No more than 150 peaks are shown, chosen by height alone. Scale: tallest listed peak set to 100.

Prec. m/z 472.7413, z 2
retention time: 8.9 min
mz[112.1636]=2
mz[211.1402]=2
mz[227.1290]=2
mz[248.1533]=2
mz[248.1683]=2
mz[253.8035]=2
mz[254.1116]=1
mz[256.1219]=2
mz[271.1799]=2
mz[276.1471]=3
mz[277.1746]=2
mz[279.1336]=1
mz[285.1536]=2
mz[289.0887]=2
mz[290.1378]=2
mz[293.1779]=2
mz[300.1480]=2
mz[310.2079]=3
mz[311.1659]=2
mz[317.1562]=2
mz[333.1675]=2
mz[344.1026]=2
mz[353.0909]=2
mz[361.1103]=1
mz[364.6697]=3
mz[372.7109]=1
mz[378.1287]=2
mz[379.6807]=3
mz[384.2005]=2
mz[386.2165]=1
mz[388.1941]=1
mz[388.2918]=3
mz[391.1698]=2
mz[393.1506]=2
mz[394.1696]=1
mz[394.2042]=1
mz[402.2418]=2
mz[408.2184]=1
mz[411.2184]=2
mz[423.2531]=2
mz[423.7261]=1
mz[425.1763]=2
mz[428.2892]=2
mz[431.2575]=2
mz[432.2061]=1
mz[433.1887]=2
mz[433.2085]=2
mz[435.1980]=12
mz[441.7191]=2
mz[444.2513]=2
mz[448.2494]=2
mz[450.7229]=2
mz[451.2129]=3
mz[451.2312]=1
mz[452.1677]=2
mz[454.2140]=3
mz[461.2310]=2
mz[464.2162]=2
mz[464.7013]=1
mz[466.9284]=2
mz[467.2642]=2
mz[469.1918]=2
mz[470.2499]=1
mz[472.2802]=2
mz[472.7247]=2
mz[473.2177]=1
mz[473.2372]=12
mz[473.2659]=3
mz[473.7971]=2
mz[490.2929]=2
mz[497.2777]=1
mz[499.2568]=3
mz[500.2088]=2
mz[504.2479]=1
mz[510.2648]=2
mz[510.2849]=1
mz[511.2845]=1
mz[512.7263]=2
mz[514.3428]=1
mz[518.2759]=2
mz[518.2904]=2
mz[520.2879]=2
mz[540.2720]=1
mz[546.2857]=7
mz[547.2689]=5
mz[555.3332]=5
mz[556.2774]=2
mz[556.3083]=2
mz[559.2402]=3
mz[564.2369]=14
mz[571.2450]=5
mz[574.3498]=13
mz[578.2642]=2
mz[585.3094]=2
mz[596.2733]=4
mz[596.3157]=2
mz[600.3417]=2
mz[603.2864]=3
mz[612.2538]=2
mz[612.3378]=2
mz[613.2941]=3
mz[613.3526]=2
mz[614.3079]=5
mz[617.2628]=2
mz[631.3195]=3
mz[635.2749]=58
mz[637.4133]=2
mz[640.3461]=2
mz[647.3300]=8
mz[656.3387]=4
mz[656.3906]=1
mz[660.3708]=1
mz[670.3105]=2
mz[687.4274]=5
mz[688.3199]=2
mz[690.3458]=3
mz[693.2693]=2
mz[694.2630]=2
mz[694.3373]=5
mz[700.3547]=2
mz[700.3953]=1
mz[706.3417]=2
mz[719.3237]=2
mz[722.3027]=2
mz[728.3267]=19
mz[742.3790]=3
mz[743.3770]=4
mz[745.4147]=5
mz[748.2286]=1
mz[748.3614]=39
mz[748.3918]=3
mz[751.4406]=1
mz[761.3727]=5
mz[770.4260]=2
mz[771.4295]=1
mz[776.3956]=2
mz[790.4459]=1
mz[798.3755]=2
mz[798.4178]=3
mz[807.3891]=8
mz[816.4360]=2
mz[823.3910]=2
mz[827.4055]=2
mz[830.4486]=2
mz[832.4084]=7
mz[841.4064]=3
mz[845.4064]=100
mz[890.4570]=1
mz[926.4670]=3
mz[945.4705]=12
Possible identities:
#1 VPLAEC[+57.0215]AGK: near certain
Mods: carbamidomethylation on C6 | Formula: C40H69N11O13S | Precursor error: -12.3 ppm | Measured neutral mass: 943.468 Da
Matched peaks:
| m/z | ion |
|---|---|
| 845.41 | y(8) |
| 635.27 | y(6) |
| 748.36 | y(7) |
| 564.24 | y(5) |
| 435.20 | y(4) |
| 571.25 | PLAEC[+57.0215] internal |
| 310.21 | b(3) |
| 670.31 | b(6) |
| 617.26 | y(6)-H2O |
| 211.14 | PL internal |
| 411.22 | PLAE internal |
| 798.38 | b(8) |
| 827.41 | y(8)-H2O |
| 361.11 | AEC[+57.0215] internal |
| 510.28 | b(5) |

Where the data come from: Digestion was done with trypsin.